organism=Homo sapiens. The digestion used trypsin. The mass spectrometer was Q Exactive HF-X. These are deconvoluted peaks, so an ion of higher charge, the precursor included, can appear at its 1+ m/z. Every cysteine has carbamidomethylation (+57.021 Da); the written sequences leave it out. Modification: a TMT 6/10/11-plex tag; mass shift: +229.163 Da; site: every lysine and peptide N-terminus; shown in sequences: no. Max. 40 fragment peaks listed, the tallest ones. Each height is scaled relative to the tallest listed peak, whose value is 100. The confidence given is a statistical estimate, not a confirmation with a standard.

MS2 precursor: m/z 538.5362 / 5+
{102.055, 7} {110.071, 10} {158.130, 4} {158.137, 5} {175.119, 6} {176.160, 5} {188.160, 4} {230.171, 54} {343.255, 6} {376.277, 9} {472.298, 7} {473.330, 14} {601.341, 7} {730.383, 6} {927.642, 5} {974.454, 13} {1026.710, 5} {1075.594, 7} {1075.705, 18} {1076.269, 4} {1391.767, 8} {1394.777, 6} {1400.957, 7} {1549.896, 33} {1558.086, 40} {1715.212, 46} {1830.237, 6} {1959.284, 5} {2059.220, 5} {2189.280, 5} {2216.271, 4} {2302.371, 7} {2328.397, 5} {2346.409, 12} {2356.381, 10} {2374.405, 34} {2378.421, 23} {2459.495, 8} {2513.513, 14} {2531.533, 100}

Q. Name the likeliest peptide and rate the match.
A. LEEEEDGKLKKPK
Confidence: near certain

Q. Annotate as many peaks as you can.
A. 376.277 y1; 473.330 y2; 1715.212 y7; 1830.237 y8; 1959.284 y9; 2346.409 y12; 343.255 b1; 472.298 b2; 601.341 b3; 730.383 b4; 974.454 b6; 2328.397 y12-H2O; 102.055 E immonium; 230.171 cleaved tag

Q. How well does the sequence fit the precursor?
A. The theoretical m/z is 538.5362, which gives an error of 0.0 ppm.

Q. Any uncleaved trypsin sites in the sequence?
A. 2, C-terminal to K8 and K10.

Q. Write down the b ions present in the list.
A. b1, b2, b3, b4 and b6.